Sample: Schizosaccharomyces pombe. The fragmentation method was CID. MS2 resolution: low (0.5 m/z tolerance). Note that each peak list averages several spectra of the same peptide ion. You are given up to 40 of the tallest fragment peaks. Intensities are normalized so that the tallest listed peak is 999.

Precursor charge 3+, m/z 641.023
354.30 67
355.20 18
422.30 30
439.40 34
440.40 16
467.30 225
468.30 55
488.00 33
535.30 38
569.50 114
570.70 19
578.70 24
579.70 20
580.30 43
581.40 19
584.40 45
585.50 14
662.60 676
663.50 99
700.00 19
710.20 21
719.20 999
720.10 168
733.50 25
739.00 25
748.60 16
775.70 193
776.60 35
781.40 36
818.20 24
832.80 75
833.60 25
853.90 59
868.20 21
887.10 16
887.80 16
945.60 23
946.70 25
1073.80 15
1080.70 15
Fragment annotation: y6 = 584.40, y9^2+ +ARY = 488.00, y10^2+ +Y = 569.50, y12^2+ +SV = 662.60, y13^2+ +I = 719.20, y14^2+ +I = 775.70, y15^2+ +N = 832.80, y16^2+ +A = 868.20, b5-H2O = 467.30, b6-H2O = 580.30, b6-H2O 13C = 581.40, y6 13C = 585.50
Candidate sequences:
* EGANIISVYARYPVVAAK, firm
Modifications: none | Formula: C88H141N23O25 | Calculated mass: 1920.0469 Da | Protein: Probable acetylornithine aminotransferase, mitochondrial (arg1, O74548) | Location: 43-60 | Protein's organism: Schizosaccharomyces pombe | Order not fixed by the main ion series: E1-G2, S7-V8, A10-Y12, P13-K18